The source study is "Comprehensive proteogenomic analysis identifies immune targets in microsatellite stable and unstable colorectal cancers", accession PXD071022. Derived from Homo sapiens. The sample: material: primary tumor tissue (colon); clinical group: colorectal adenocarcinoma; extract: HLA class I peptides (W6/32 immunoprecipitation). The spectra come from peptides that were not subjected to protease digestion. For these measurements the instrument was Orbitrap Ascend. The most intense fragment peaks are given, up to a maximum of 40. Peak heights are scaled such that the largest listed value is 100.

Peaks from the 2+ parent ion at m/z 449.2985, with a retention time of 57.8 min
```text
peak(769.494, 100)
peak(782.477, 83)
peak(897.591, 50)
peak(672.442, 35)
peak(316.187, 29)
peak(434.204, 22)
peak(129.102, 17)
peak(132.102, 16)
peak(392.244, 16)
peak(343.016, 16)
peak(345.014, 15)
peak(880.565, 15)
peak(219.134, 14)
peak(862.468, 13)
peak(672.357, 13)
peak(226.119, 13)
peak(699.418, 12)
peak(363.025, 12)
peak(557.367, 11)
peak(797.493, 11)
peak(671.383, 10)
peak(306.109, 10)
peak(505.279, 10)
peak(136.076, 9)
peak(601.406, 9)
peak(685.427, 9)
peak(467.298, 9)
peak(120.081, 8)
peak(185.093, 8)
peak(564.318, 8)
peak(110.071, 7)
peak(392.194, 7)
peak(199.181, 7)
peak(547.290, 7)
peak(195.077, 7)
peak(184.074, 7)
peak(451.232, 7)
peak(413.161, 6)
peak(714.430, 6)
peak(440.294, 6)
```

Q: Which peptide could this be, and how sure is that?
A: KPALLRSL
Confidence: 85%
Close rivals: KPATRIVL (5%); KPASLRLL (5%)
Another sequence also explains some of the peaks.

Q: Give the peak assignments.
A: 769.494 is y7, 897.591 is precursor, 672.442 is y6, 132.102 is y1, 219.134 is y2, 601.406 is y5, 440.294 is precursor-H2O++